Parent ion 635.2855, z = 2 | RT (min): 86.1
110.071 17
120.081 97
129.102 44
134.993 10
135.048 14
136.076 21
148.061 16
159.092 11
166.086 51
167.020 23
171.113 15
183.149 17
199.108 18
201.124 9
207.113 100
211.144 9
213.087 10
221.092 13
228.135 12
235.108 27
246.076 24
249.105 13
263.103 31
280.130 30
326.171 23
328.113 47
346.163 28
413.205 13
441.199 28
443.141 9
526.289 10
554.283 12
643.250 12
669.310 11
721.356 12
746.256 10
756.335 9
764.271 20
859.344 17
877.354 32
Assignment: SFSDPDDLLNF
Chance of being right: 99%
Elemental formula: C57H80N12O21; Calculated mass: 1268.5561 Da; Error: +0.3 ppm; Protein's organism: Homo sapiens; Stretches of unproven order: S1-F2, S3-D7
Peak labels:
- 120.081: Imm-F
- 166.086: y1
- 207.113: a2
- 213.087: internal DP
- 228.135: internal LN
- 235.108: b2
- 263.103: y2-17
- 280.130: y2
- 328.113: internal DPD
- 441.199: internal PDDL
- 443.141: internal DPDD
- 554.283: internal PDDLL
- 746.256: b7-18
- 764.271: b7
- 859.344: b8-18
- 877.354: b8

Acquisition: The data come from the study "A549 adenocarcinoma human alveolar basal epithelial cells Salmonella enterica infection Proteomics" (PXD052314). Organisms in this study: Escherichia coli and Homo sapiens. Recorded for this sample: strain: A549; material: cells. Peptides analyzed as is, no protease digest. The instrument was Orbitrap Exploris 480, and the fragmentation method was HCD.